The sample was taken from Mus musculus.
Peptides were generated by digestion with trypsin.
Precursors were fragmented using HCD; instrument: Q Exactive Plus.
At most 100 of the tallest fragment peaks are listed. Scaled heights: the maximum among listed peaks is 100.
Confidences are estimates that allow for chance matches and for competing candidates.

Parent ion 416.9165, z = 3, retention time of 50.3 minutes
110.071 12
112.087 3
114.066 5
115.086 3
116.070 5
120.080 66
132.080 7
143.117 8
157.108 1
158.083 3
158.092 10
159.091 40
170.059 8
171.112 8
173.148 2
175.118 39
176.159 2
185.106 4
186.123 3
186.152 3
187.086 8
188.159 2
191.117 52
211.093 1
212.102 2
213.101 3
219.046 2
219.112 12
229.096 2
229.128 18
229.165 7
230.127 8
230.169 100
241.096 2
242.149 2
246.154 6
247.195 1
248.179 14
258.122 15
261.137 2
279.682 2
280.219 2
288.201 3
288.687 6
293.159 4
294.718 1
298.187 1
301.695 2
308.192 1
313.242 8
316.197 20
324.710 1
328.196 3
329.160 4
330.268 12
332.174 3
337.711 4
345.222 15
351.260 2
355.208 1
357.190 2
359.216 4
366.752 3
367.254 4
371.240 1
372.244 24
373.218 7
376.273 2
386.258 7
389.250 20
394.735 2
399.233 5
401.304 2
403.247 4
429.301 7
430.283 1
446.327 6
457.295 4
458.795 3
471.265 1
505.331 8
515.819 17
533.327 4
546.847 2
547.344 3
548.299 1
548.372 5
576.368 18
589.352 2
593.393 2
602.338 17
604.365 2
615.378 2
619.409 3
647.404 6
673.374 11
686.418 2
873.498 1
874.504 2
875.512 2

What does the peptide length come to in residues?
A total of 9 residues.

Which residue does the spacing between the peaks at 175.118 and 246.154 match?
Difference 71.036, in line with alanine (A) (residue mass 71.037).

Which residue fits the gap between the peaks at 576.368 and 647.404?
The residue mass of alanine (A) is 71.037, which matches the gap of 71.036.

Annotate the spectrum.
y1 = 175.118, y2 = 246.154, y3 = 345.222, y5 = 602.338, y6 = 673.374, y7^2+ = 515.819, y8^2+ = 589.352, b2 = 219.112, b3 = 576.368, b3^2+ = 288.687, b4 = 647.404, y1-18 = 157.108, y1-17 = 158.092, y2-17 = 229.128, y3-17 = 328.196, y4-17 = 399.233, y5-17^2+ = 293.159, b3-18^2+ = 279.682, a2 = 191.117, a3 = 548.372, a4 = 619.409, int(AV-28) = 143.117, int(AV) = 171.112, int(AW-28) = 230.127, int(AVA) = 242.149, int(AW) = 258.122, int(AWA) = 329.160, int(WAV) = 357.190, int(K(tmt)A-28) = 401.304, int(K(tmt)A) = 429.301, int(FK(tmt)) = 505.331, int(K(tmt)AW) = 615.378, int(K(tmt)AWA) = 686.418, immonium R-17 = 112.087, immonium F = 120.080, immonium W = 159.091, intact tag = 230.169

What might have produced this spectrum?
AFK(tmt)AWAVAR
Estimated probability: 0.99

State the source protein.
Albumin (Alb, P07724), residues 234 to 242 (not unique: other genes encoding it, 1).

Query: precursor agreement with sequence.
Compared with the calculated m/z (416.9187), the error amounts to -5.2 ppm.

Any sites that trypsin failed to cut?
1 found, after K3.